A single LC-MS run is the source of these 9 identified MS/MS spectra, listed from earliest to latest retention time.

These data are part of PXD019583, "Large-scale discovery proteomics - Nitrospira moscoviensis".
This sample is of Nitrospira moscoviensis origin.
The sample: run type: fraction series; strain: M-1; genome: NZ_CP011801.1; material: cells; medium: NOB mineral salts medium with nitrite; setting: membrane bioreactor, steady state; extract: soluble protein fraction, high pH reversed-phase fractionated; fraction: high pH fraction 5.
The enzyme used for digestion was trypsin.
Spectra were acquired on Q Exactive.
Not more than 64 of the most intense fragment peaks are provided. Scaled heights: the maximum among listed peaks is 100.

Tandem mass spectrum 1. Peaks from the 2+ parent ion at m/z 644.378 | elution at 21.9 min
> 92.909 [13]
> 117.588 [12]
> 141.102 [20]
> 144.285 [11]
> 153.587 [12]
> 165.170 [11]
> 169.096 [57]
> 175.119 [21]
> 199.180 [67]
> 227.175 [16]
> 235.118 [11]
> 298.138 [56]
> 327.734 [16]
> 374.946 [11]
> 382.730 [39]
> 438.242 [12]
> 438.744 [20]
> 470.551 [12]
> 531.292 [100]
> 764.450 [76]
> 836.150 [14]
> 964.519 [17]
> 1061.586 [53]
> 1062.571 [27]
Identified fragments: {"y9++": 531.292, "y6": 764.450, "a2": 199.180, "int PA": 169.096, "int PAE": 298.138, "y9": 1061.586, "y6++": 382.730, "y1": 175.119, "int PA-CO": 141.102, "y8": 964.519, "b2": 227.175, "y7-H2O++": 438.242, "int PH": 235.118}
Candidate: LIPAEPHNLKR, 90%
Bonds covered: 4 of 10
Order not fixed by the main ion series: A4-E5, P6-K10

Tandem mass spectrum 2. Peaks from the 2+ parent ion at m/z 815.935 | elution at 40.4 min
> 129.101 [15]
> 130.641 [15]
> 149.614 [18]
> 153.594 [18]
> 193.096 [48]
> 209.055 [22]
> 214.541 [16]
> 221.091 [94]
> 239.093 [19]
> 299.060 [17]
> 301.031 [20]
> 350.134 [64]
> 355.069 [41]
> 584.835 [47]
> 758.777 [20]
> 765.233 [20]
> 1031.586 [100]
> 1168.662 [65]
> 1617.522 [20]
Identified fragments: {"y9": 1031.586, "b2": 221.091, "y10": 1168.662, "b3": 350.134, "a2": 193.096, "y10++": 584.835, "y1-H2O": 129.101}
Candidate: GYEIHGFVRPISQK, 90%
Bonds covered: 4 of 13
Order not fixed by the main ion series: G1-Y2, G6-K14

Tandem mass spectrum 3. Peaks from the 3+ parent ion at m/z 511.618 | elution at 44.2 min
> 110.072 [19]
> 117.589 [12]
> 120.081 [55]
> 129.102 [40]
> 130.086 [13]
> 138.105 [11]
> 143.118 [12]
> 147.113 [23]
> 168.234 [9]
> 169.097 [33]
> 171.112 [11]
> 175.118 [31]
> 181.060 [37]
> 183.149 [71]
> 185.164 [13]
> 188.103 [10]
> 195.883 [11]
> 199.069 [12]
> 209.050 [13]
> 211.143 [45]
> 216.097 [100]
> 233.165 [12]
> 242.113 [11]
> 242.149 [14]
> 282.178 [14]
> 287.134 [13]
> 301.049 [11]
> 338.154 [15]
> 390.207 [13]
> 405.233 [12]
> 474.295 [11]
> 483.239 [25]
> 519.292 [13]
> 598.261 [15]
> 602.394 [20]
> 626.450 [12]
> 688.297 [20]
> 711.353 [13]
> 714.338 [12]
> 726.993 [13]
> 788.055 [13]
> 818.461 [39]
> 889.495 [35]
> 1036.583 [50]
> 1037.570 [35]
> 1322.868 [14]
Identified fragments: {"b2": 216.097, "Imm-F": 120.081, "y9": 1036.583, "y1-H2O": 129.102, "y7": 818.461, "y8": 889.495, "y1": 147.113, "y5": 602.394, "int API": 282.178, "y1-NH3": 130.086, "b3": 287.134, "b2-NH3": 199.069, "a2": 188.103}
Candidate: SQAPIFASESVIRK, 99%
Bonds covered: 7 of 13
Order not fixed by the main ion series: S1-Q2, P4-I5, S8-E9, S10-R13

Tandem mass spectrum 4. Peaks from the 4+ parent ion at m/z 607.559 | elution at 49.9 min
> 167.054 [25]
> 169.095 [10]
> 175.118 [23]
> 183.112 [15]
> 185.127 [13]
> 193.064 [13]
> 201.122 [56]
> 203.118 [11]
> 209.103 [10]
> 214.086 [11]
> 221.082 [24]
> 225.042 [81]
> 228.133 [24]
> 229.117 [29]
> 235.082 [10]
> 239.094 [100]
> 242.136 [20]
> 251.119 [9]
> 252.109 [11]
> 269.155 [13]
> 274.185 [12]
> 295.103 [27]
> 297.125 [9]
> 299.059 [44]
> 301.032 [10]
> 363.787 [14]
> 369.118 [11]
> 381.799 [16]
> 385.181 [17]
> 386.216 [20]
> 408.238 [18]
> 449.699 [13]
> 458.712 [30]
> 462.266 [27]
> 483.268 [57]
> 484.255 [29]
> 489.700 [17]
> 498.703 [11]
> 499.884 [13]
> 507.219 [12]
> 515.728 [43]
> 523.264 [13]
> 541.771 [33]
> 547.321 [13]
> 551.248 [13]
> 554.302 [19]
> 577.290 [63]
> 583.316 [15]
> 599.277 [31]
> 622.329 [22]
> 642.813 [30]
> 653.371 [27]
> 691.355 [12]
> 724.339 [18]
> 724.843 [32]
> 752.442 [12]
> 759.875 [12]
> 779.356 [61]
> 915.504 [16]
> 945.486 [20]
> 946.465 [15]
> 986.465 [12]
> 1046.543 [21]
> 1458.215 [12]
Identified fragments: {"y5": 483.268, "a2": 201.122, "b2": 229.117, "y7": 653.371, "y1": 175.118, "int PGRPDV": 622.329, "y10": 1046.543, "y4": 386.216, "y5++": 242.136, "y6": 554.302, "int PGRP": 408.238, "y9": 915.504, "int PGRPD": 523.264, "y8": 752.442, "b13++": 691.355}
Candidate: VEPGRPDVPPEHAMYVVAPGPGR, 90%
Bonds covered: 9 of 22
Order not fixed by the main ion series: V1-E2, P3-A13, G20-G22

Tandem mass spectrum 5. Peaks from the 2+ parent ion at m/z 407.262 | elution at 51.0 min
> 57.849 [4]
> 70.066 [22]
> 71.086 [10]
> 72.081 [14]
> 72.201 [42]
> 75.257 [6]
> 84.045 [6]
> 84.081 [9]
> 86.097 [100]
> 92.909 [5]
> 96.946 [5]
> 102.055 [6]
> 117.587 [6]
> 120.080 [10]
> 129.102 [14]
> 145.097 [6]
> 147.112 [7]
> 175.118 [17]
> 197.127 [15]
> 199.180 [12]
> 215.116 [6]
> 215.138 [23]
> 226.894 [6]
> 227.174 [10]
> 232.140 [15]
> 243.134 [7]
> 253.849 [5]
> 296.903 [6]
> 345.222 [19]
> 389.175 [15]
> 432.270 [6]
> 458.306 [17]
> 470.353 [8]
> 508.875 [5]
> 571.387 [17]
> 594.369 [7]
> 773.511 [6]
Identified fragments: {"Imm-L/I": 86.097, "a2": 215.138, "y3": 345.222, "y4": 458.306, "y1": 175.118, "y5": 571.387, "y2": 232.140, "int LL-CO": 199.180, "int LL": 227.174, "b2": 243.134, "a1": 102.055, "Imm-E-H2O": 84.045}
Candidate: ELLLIGR, 99%
Bonds covered: 5 of 6
Order not fixed by the main ion series: E1-L2

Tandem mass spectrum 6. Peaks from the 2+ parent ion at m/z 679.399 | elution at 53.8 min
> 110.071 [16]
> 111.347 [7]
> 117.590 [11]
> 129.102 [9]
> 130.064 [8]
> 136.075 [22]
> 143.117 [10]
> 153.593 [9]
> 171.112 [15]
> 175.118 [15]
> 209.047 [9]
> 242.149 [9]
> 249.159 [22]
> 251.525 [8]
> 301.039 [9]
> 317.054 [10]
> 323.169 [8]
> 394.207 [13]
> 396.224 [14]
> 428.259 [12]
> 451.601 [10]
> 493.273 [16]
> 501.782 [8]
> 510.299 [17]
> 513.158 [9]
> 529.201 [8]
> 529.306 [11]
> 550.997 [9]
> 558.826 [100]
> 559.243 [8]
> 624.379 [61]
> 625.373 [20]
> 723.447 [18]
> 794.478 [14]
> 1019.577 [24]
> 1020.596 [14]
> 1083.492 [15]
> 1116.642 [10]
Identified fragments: {"y11++": 558.826, "y6": 624.379, "y7": 723.447, "y10++": 510.299, "int PPQAV": 493.273, "y1": 175.118, "b2": 171.112, "y8": 794.478, "int PQAV": 396.224, "int APPQ": 394.207, "y4": 428.259, "y11": 1116.642, "a2": 143.117, "b3": 242.149, "y10-NH3++": 501.782, "int PPQ": 323.169}
Candidate: GLAPPQAVPVPVGR, 99%
Bonds covered: 8 of 13
Order not fixed by the main ion series: G1-L2, P5-Q6, P9-V10, P11-G13

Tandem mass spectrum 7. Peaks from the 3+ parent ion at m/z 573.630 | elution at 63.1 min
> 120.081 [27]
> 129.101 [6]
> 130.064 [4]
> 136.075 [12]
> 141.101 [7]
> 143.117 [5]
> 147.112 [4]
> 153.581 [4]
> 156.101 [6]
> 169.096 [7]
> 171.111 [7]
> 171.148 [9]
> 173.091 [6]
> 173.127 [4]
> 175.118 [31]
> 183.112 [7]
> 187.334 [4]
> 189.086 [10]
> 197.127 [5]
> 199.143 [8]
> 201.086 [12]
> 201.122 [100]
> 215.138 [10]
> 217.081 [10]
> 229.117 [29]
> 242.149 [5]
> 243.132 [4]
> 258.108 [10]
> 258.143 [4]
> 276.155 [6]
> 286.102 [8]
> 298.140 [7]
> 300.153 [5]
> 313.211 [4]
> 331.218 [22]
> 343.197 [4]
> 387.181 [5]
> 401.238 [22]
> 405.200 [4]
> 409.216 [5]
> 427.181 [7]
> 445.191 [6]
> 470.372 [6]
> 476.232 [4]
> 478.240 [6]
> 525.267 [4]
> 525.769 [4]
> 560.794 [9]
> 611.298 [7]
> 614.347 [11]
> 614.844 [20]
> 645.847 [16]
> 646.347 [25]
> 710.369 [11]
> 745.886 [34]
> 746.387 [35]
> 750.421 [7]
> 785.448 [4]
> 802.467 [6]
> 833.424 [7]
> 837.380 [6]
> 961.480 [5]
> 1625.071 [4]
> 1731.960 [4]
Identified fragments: {"a2": 201.122, "y14++ M+1": 746.387, "y14++": 745.886, "y1": 175.118, "b2": 229.117, "Imm-F": 120.081, "y12++ M+1": 646.347, "y2": 331.218, "y12++": 645.847, "int AE": 201.086, "y13++": 710.369, "int AEG": 258.108, "y10++": 560.794, "int GL": 171.111, "y7-NH3": 833.424, "int AE-CO": 173.091, "int GLA": 242.149, "b3": 300.153, "y8-NH3": 961.480, "int GL-CO": 143.117, "y2-H2O": 313.211}
Candidate: DIAEGLAAQGFTVDRR, 90%
Bonds covered: 6 of 15
Order not fixed by the main ion series: D1-I2, G5-L6, A7-D14

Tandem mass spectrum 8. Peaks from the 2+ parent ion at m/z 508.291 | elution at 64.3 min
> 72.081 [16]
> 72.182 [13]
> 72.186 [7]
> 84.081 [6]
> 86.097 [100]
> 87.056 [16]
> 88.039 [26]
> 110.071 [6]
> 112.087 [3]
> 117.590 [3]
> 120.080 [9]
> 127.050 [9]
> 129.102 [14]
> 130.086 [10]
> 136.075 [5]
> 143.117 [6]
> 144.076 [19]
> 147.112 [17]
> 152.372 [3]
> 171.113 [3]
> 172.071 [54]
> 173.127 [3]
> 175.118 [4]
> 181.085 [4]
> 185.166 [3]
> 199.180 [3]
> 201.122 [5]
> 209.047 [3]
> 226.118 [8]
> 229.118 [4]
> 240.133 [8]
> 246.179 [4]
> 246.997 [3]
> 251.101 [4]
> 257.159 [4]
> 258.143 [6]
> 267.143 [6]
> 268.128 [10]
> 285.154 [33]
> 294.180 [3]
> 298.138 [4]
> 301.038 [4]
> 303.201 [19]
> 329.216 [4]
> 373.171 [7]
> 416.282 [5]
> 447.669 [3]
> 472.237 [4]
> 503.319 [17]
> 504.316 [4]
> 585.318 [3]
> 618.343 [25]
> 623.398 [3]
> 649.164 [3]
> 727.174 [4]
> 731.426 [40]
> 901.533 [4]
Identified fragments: {"Imm-L/I": 86.097, "b2": 172.071, "y7": 731.426, "b3": 285.154, "Imm-D": 88.039, "y6": 618.343, "y3": 303.201, "a2": 144.076, "y5": 503.319, "y1": 147.112, "a1": 87.056, "Imm-V": 72.081, "y1-H2O": 129.102, "b3-NH3": 268.128, "y1-NH3": 130.086, "int SLG-H2O": 240.133, "int DSLG": 373.171, "b3-H2O": 267.143, "Imm-K-NH3": 84.081, "int GL-CO": 143.117, "int SLG": 258.143, "y4": 416.282, "int SL": 201.122, "y2": 246.179, "a3": 257.159, "int LD": 229.118, "y9": 901.533, "int GL": 171.113, "int SL-CO": 173.127}
Candidate: NGLLDSLGVK, 99%
Bonds covered: 9 of 9
Order not fixed by the main ion series: none

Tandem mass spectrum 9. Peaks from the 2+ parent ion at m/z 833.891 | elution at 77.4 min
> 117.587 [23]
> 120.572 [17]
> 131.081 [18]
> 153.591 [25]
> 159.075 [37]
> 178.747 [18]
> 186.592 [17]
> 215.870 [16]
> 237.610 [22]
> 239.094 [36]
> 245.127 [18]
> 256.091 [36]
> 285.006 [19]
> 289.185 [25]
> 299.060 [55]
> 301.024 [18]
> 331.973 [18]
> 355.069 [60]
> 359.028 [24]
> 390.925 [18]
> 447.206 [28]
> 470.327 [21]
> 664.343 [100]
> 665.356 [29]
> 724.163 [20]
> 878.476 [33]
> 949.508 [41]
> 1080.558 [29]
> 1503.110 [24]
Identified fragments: {"y6": 664.343, "y9": 949.508, "b2": 159.075, "b3-H2O": 256.091, "y8": 878.476, "y10": 1080.558, "int PFMA": 447.206, "y3": 289.185, "a2": 131.081}
Candidate: GTDDPTMATLPFMAAK, 90%
Bonds covered: 6 of 15
Order not fixed by the main ion series: G1-T2, D3-T6, T9-L10, P11-M13, A14-K16